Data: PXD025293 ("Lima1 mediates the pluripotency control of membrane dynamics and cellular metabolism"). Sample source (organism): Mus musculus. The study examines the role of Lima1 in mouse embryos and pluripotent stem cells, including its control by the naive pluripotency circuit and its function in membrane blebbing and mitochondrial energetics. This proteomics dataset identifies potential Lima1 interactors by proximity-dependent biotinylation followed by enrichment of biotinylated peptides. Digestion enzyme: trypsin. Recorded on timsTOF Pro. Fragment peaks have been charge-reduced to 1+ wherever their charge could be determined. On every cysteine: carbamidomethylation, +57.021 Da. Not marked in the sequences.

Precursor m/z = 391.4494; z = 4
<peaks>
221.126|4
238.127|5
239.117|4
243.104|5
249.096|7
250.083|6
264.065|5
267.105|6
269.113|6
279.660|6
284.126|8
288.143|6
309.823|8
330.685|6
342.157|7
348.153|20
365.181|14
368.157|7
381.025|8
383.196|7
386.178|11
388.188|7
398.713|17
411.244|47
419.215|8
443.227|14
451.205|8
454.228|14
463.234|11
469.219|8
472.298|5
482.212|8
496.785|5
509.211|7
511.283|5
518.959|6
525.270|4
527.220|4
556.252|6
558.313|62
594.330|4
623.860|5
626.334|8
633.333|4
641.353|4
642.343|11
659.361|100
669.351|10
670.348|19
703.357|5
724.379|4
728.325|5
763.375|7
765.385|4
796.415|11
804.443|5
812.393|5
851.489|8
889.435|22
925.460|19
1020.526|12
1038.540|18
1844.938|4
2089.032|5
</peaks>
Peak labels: 411.24 y3; 558.31 y4; 279.66 y4 2+; 659.36 y5; 796.42 y6; 398.71 y6 2+; 925.46 y7; 463.23 y7 2+; 1038.54 y8; 641.35 y5-H2O; 454.23 y7-H2O 2+; 1020.53 y8-H2O; 348.15 b3-CH4SO; 249.10 int EH-H2O; 267.11 int EH; 368.16 int EHT; 386.18 int HTF
Leading candidate: M(+15.99)YTILEHTFHVR (prob. 99%)
Modified residues: oxidation on M1
Backbone bonds with an ion: 6 of 11
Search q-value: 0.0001
Protein: Glycine--tRNA ligase (Gars1, Q9CZD3)
Protein's organism: Mus musculus
Measured neutral mass: 1561.768 Da
Termini: one end was not made by the enzyme
Order taken from the database: M1-I4, H10-R12